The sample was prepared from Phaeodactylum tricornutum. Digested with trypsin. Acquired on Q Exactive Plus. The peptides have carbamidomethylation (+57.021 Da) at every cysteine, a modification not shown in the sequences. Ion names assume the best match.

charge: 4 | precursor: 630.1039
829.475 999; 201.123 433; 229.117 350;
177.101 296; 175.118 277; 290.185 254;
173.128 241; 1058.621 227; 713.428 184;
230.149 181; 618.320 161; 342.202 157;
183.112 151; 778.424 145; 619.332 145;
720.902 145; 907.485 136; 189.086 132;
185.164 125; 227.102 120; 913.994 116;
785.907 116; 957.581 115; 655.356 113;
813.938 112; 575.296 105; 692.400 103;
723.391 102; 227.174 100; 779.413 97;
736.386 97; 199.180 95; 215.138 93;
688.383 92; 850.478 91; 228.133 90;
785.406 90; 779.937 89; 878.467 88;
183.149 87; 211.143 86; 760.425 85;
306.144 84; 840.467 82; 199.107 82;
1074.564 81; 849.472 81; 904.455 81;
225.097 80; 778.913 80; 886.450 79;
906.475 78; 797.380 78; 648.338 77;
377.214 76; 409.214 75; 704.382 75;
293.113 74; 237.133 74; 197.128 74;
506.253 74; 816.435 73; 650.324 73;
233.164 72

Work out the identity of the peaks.
- y1, 175.12
- y3, 377.21
- y4, 506.25
- y5, 619.33
- y7, 829.48
- y8, 957.58
- y9, 1058.62
- y12^2, 692.40
- y13^2, 720.90
- y14^2, 778.42
- y15^2, 813.94
- y17^2, 913.99
- y18^3, 655.36
- y19^3, 688.38
- b2, 229.12
- b3, 342.20
- b7-H2O, 760.43
- a2, 201.12
- internal PL-CO, 183.15
- internal PE-CO, 199.11
- internal IL-CO, 199.18
- internal PL, 211.14
- internal HS, 225.10
- internal PE, 227.10
- internal IL, 227.17
- internal TK, 230.15
- internal VH, 237.13

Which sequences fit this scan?
IDILVHSLAN(deam)GPEVTKPLLETTR (prob. 99%)

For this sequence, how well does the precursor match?
Error +0.6 ppm vs. calculated m/z 630.1035.